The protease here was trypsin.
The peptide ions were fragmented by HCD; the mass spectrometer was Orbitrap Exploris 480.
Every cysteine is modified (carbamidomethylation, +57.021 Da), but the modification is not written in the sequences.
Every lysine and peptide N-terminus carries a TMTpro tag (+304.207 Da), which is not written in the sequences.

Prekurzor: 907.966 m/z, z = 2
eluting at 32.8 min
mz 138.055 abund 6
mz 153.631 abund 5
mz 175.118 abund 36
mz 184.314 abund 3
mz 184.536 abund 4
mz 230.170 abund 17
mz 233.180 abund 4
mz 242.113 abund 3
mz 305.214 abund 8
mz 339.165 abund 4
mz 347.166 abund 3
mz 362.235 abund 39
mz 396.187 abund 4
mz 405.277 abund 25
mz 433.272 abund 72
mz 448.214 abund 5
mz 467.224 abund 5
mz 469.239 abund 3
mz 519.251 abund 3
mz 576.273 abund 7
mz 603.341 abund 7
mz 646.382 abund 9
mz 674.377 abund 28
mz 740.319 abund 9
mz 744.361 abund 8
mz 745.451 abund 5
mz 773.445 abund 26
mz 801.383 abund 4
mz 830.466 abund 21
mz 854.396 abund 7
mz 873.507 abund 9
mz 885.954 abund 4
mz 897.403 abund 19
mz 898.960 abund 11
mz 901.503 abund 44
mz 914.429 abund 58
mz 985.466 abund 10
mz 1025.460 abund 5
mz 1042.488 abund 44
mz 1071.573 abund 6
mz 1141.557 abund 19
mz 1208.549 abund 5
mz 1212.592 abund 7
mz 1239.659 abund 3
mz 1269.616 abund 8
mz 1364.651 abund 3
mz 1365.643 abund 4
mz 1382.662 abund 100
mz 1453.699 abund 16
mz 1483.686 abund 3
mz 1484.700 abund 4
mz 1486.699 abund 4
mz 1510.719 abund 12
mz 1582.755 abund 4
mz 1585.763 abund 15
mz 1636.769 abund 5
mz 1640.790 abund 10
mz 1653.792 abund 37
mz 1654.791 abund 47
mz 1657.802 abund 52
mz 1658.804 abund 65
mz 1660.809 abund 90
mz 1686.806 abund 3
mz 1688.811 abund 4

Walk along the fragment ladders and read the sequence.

The uncharged mass of the precursor at m/z 907.966 (2+) is 1813.917 Da.

The y ions, taken from the C-terminus, build up from water plus a proton (19.018):
y1 175.118: +156.100 = R
y3 347.166: +172.048 = a gap consistent with D + G
y4 448.214: +101.048 = T
y5 519.251: +71.037 = A
y6 576.273: +57.022 = G
y8 744.361: +168.088 = a gap consistent with A + P
y9 801.383: +57.022 = G
y10 914.429: +113.046 = P(+15.99)
y11 985.466: +71.037 = A
y12 1042.488: +57.022 = G
y13 1141.557: +99.069 = V
y14 1212.592: +71.035 = A
y15 1269.616: +57.024 = G
y16 1382.662: +113.046 = P(+15.99)
y17 1453.699: +71.037 = A
From the last y ion up to MH+: 361.23 = G with the terminal +304.21

In the b series, reading runs from the N-terminus and begins at a proton (1.007):
b1 362.235: +361.228 = G with the terminal +304.21
b2 433.272: +71.037 = A
b? 603.341: +170.069 = a gap that this step does not resolve
b? 674.377: +71.036 = A
b? 773.445: +99.068 = V
b? 830.466: +57.021 = G
b? 901.503: +71.037 = A
b? 1071.573: +170.070 = a gap that this step does not resolve
b? 1239.659: +168.086 = a gap consistent with A + P

Sequence with mass gaps: GAP(+15.99)GAVGAP(+15.99)G[168.086]GAT[172.048]R.

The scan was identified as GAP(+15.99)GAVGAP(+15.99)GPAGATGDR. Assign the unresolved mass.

PA accounts for the 168.086 gap (calc. 168.090).
GD accounts for the 172.048 gap (calc. 172.048).
The peptide's calculated mass is 1813.924 Da.

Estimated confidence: very likely, 90%
Matched peaks: 175.118 is y1 | 242.113 is internal AP(+15.99)G | 305.214 is intact tag | 339.165 is internal AP(+15.99)GP | 347.166 is y3 | 362.235 is b1 | 396.187 is internal P(+15.99)GPAG | 405.277 is a2 | 433.272 is b2 | 448.214 is y4 | 467.224 is internal P(+15.99)GPAGA | 469.239 is internal P(+15.99)GAVGA | 519.251 is y5 | 576.273 is y6 | 603.341 is b4 | 646.382 is a5 | 674.377 is b5 | 744.361 is y8 | 745.451 is a6 | 773.445 is b6 | 801.383 is y9 | 830.466 is b7 | 873.507 is a8 | 897.403 is y10-NH3 | 898.960 is precursor-H2O^2 | 901.503 is b8 | 914.429 is y10 | 985.466 is y11 | 1025.460 is y12-NH3 | 1042.488 is y12 | 1071.573 is b10 | 1141.557 is y13 | 1212.592 is y14 | 1239.659 is b12 | 1269.616 is y15 | 1364.651 is y16-H2O | 1365.643 is y16-NH3 | 1382.662 is y16 | 1453.699 is y17